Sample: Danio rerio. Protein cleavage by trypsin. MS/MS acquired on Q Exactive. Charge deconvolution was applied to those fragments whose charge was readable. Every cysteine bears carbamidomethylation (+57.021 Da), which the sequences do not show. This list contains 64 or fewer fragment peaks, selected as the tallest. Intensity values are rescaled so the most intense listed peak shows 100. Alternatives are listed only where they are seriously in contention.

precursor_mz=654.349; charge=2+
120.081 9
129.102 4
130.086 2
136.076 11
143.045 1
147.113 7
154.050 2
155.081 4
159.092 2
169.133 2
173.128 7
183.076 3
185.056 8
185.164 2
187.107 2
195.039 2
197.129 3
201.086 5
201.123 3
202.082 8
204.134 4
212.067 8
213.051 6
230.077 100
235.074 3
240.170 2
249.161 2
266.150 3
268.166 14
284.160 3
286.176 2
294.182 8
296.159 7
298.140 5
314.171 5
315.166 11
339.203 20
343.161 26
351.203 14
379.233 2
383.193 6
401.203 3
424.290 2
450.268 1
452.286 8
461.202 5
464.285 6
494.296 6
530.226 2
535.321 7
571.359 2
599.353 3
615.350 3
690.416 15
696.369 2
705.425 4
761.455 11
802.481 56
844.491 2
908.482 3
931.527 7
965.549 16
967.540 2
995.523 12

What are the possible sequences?
1. DNIYPGIAIFGK, 0.90

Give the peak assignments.
imm(F) 120.081, y1-18 129.102, y1-17 130.086, imm(Y) 136.076, y1 147.113, internal PG 155.081, y2-17 187.107, a2 202.082, y2 204.134, b2-18 212.067, b2-17 213.051, b2 230.077, internal PGI 268.166, a3 315.166, internal PGIA 339.203, b3 343.161, y3 351.203, internal PGIAI 452.286, y4 464.285, y5 535.321, internal PGIAIF 599.353, y7 705.425, y8 802.481, y9 965.549